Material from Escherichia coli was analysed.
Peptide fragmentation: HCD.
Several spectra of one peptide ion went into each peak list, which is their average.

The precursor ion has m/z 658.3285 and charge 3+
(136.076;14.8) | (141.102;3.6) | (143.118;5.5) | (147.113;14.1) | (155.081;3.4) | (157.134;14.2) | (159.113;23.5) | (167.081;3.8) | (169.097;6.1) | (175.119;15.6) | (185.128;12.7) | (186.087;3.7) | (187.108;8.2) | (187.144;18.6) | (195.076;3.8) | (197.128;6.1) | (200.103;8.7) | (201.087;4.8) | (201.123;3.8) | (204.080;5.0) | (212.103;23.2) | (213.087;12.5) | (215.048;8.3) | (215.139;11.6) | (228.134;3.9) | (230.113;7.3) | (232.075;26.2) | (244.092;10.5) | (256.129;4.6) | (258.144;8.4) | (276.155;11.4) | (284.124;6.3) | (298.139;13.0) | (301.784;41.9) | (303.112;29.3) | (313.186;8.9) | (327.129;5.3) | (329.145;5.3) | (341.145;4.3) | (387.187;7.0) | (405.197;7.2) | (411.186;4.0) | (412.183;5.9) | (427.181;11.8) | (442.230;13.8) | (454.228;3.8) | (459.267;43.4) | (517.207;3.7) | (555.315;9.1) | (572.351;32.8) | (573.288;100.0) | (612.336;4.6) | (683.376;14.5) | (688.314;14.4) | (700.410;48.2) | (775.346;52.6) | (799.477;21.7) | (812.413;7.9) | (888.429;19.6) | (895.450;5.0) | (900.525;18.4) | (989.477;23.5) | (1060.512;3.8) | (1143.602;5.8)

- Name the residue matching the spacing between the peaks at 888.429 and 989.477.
  With a residue mass of 101.048, threonine (T) matches the gap of 101.048.

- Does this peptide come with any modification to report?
  No reportable modification.

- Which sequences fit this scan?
  LAQELGAETATLSDPAEEK (99%)

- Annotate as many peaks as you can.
  147.113 (y1), 276.155 (y2), 405.197 (y3), 573.288 (y5), 688.314 (y6), 775.346 (y7), 888.429 (y8), 989.477 (y9), 1060.512 (y10), 185.128 (b2), 313.186 (b3), 442.230 (b4), 555.315 (b5), 612.336 (b6), 683.376 (b7), 812.413 (b8), 258.144 (y2-H2O), 387.187 (y3-H2O), 895.450 (b9-H2O), 157.134 (a2), 284.124 (internal-DPA), 298.139 (internal-PAE), 329.145 (internal-AQE), 427.181 (internal-PAEE)

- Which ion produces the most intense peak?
  m/z 573.288 corresponds to y5, i.e. the last 5 residues (PAEEK), charge 1+.

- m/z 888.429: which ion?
  The ion y8 gives the peak at m/z 888.429; it corresponds to the last 8 residues (LSDPAEEK), charge 1+.

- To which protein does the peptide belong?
  Sensor protein KdpD (kdpD, P21865), residues 308 to 326.